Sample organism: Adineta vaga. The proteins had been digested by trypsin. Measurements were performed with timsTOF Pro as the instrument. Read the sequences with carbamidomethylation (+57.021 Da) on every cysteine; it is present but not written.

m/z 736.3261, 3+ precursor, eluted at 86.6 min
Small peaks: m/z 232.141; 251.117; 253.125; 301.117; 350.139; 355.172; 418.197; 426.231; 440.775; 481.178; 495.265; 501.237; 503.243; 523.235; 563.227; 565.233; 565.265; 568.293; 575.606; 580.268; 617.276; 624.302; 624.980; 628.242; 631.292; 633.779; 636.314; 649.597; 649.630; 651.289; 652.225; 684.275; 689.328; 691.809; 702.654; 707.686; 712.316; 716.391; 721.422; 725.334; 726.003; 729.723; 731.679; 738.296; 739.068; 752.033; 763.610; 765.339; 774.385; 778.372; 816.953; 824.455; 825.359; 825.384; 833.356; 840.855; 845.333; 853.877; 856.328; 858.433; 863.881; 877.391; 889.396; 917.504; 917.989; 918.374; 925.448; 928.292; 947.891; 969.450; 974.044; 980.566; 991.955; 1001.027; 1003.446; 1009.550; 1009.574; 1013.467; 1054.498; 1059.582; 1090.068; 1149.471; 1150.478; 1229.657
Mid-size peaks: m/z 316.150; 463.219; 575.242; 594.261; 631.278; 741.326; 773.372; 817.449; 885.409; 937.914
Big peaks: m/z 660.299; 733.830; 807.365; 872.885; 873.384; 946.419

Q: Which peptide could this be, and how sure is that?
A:
#1 SDIFMFFGIDCTHITCSR: very strong, 99%

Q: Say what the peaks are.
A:
  316.150 b3
  463.219 b4
  523.235 y4
  575.242 y9++
  594.261 b5
  631.278 y15+++
  636.314 y5
  651.289 y11-H2O++
  660.299 y11++
  733.830 y12++
  741.326 b6
  773.372 y6
  807.365 y13++
  863.881 y14-H2O++
  872.885 y14++
  873.384 y14++ M+1
  937.914 y15-NH3++
  946.419 y15++
  1149.471 y9
  1150.478 y9 M+1